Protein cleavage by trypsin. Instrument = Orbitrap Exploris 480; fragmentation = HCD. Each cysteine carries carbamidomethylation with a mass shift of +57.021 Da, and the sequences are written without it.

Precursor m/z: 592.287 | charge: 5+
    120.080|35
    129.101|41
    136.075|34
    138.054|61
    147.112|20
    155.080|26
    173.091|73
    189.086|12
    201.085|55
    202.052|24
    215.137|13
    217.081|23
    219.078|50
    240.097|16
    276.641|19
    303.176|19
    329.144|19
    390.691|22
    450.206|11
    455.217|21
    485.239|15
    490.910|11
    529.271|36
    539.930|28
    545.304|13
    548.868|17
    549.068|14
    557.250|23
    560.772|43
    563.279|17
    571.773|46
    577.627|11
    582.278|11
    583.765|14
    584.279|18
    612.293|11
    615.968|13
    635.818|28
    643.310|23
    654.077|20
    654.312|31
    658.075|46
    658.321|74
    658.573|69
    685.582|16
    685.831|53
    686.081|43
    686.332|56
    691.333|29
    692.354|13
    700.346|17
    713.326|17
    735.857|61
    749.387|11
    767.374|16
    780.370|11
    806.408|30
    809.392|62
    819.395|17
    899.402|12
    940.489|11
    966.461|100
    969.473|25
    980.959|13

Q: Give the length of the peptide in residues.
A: A total of 25 residues.

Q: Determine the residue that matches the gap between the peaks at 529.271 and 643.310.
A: The residue mass of asparagine (N) is 114.043, which matches the gap of 114.039.

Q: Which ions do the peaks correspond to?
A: 303.176 -> y2 +QR, 529.271 -> y4 +PE, 643.310 -> y5 +N, 780.370 -> y6 +H, 390.691 -> y6++, 571.773 -> y9++ +PQH, 635.818 -> y10++ +K, 700.346 -> y11++ +E, 735.857 -> y12++ +A, 490.910 -> y12+++, 809.392 -> y13++ +F, 539.930 -> y13+++, 577.627 -> y14+++ +L, 615.968 -> y15+++ +D, 980.959 -> y16++ +D, 654.312 -> y16+++, 201.085 -> b2 +AE, 329.144 -> b3 +Q, 450.206 -> y7-H2O++, 691.333 -> y11-H2O++, 173.091 -> a2, 120.080 -> imm. F

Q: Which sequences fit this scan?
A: AEQPSKQEVDDLFAEKPQHHNPEQR (very high)

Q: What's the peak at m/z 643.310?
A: m/z 643.310 corresponds to y5, i.e. the last 5 residues (NPEQR), charge 1+.

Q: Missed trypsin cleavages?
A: Cleavage was missed after K6, for a total of 1.

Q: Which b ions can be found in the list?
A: b2 and b3.